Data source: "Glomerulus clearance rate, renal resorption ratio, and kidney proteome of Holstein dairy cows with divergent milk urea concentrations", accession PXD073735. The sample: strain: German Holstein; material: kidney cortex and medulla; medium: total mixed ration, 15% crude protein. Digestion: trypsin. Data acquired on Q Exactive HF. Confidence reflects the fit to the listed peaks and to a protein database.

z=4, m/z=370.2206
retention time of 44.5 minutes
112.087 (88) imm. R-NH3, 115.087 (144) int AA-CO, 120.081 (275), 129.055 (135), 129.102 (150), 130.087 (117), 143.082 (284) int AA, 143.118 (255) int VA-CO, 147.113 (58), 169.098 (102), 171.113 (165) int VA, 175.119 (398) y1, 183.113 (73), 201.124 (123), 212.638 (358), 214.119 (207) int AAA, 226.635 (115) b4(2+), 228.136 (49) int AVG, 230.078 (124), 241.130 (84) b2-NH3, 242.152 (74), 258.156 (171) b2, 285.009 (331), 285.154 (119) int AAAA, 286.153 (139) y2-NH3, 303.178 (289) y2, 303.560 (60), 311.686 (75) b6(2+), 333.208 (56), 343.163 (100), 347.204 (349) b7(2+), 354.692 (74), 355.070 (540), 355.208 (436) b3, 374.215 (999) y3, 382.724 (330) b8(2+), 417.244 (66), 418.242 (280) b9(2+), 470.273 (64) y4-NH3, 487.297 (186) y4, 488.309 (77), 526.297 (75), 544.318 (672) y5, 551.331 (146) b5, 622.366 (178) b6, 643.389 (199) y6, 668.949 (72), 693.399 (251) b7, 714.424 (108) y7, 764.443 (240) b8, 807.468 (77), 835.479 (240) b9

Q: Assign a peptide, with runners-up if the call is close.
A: TRPPVAAAAVGLAQR
Probability: 99%
Not ruled out: n/a